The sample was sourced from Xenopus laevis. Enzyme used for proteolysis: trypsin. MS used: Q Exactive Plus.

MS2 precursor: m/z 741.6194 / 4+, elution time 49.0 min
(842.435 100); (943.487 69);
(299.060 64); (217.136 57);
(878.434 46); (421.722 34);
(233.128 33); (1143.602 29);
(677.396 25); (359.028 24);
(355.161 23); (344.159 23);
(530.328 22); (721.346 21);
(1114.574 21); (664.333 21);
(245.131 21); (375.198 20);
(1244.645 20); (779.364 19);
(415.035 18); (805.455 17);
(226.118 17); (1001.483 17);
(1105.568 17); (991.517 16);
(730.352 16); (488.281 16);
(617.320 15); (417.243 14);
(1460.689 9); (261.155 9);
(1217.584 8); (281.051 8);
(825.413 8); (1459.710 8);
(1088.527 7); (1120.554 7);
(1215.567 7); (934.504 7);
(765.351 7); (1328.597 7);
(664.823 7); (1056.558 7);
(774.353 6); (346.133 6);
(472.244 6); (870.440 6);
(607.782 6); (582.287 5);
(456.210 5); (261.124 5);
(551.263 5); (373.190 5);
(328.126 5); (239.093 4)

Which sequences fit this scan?
#1 IMQTYHINISGSNPYTSITPQEINNK: 0.99

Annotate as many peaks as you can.
m/z 217.14: a2
m/z 226.12: int. PQ
m/z 233.13: int. PY-CO
m/z 245.13: b2
m/z 261.12: int. PY
m/z 261.16: y2
m/z 346.13: int. SGSN
m/z 355.16: int. PQE
m/z 373.19: b3
m/z 375.20: y3
m/z 421.72: y7 2+
m/z 456.21: int. TPQE
m/z 472.24: y8 2+
m/z 488.28: y4
m/z 582.29: int. PQEIN
m/z 617.32: y5
m/z 664.33: b12-H2O 2+
m/z 664.82: b12-NH3 2+
m/z 721.35: b13-H2O 2+
m/z 730.35: b13 2+
m/z 774.35: b6
m/z 825.41: y7-NH3
m/z 842.44: y7
m/z 943.49: y8
m/z 1001.48: b8
m/z 1056.56: y9
m/z 1114.57: b9
m/z 1143.60: y10
m/z 1244.65: y11
m/z 1459.71: b13

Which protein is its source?
Uncharacterized protein LOC431885 isoform X1 (actn1.S, A0A8J0TMH9), residues 576 to 601 (other genes whose proteins hold it: 1).